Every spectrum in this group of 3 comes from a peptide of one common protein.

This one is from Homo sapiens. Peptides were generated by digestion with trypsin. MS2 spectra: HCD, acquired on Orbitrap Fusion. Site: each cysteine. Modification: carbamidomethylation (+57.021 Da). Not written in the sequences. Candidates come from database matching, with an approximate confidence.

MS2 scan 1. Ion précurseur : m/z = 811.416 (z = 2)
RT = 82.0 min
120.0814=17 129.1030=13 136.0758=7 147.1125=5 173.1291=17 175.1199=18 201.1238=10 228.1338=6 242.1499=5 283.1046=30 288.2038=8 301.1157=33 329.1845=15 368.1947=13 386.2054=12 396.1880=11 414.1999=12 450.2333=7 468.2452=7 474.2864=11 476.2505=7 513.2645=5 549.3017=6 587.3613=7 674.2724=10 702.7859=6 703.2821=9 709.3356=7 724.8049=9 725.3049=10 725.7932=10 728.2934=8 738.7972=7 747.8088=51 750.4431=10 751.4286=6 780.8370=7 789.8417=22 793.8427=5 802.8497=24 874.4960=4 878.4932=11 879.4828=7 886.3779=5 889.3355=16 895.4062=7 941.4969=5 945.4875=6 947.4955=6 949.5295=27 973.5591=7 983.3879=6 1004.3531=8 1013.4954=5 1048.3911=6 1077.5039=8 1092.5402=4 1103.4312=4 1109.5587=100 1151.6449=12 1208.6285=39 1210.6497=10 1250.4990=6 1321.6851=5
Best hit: EGNLVCAQYLWLR 99%
Ion assignments:
m/z 136.0758: Y immonium
m/z 175.1199: y1
m/z 228.1338: NL internal
m/z 283.1046: b3-H2O
m/z 288.2038: y2
m/z 301.1157: b3
m/z 386.2054: a4
m/z 396.1880: b4-H2O
m/z 414.1999: b4
m/z 474.2864: y3
m/z 476.2505: AQYL internal
m/z 513.2645: b5
m/z 587.3613: y4
m/z 878.4932: y6
m/z 949.5295: y7
m/z 1092.5402: y8-NH3
m/z 1109.5587: y8
m/z 1208.6285: y9

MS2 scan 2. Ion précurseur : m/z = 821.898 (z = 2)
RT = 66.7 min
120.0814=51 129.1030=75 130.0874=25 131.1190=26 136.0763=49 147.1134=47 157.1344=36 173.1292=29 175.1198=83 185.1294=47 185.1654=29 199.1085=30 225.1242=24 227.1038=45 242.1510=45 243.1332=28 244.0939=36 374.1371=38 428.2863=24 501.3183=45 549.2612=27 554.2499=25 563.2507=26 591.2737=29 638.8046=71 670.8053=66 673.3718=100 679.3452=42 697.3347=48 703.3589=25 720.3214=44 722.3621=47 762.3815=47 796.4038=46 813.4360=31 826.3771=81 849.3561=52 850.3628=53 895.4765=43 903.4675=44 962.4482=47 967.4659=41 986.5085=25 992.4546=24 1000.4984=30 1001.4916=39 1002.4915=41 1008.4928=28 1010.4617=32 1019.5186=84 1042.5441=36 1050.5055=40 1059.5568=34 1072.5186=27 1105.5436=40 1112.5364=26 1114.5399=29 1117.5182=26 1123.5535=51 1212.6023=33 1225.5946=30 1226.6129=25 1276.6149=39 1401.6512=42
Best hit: IQDDEFVVNYCLK 99%
Ion assignments:
m/z 120.0814: F immonium
m/z 129.1030: y1-H2O
m/z 130.0874: y1-NH3
m/z 136.0763: Y immonium
m/z 147.1134: y1
m/z 225.1242: b2-NH3
m/z 242.1510: b2
m/z 697.3347: y5
m/z 796.4038: y6
m/z 895.4765: y7
m/z 1042.5441: y8
m/z 1401.6512: y11

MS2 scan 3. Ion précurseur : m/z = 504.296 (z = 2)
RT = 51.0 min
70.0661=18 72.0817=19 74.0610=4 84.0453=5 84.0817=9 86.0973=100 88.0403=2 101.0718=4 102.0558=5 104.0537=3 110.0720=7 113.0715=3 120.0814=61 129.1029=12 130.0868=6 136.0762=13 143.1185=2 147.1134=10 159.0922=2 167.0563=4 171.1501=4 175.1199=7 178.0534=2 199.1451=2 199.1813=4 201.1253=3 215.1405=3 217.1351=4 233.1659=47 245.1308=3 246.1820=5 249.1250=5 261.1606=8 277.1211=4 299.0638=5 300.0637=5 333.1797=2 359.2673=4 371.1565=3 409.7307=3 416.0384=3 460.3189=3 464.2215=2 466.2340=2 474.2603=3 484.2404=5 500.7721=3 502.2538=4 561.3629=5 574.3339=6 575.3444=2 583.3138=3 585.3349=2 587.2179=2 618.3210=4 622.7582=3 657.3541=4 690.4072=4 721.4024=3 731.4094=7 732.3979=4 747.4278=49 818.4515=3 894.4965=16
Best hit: LFGETTLVK 99%
Ion assignments:
m/z 72.0817: V immonium
m/z 74.0610: T immonium
m/z 84.0453: E-H2O immonium
m/z 84.0817: K-NH3 immonium
m/z 86.0973: L/I immonium
m/z 102.0558: E immonium
m/z 120.0814: F immonium
m/z 129.1029: y1-H2O
m/z 130.0868: y1-NH3
m/z 147.1134: y1
m/z 215.1405: TL internal
m/z 233.1659: a2
m/z 246.1820: y2
m/z 261.1606: b2
m/z 359.2673: y3
m/z 460.3189: y4
m/z 561.3629: y5
m/z 690.4072: y6
m/z 747.4278: y7
m/z 894.4965: y8

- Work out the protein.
  Kinetochore-associated protein 1 (KNTC1, P50748).